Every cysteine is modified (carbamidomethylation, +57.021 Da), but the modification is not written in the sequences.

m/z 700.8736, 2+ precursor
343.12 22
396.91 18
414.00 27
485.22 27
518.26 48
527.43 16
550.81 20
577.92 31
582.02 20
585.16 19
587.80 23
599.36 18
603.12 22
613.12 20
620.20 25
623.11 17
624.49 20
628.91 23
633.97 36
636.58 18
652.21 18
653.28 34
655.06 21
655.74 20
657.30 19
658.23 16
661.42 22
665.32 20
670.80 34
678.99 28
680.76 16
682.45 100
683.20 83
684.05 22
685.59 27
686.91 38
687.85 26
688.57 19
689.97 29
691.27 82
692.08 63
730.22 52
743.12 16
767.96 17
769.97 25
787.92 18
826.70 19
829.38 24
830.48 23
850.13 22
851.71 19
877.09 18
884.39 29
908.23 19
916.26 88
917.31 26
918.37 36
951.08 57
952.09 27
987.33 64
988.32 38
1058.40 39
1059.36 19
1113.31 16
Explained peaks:
y8	916.26
y9	987.33
y6	730.22
y10	1058.40
y9 13C	988.32
b4	414.00
y8 13C	917.31
y7	829.38
b3	343.12
y10 13C	1059.36
b4-NH3	396.91
b11	1113.31
Top candidate: DNLAASVDDLVLR (confidence 0.99)
PTMs: none
Cleavages seen: 6 of 12
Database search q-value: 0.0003

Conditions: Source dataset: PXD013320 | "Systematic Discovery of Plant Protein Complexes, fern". Species of origin: Ceratopteris richardii. Sample details: run type: fraction series; material: frond extract; extract: native extract, size exclusion chromatography. The protease here was trypsin. Tandem mass spectra were obtained on Orbitrap Fusion. Fragment tolerance: 0.5 m/z.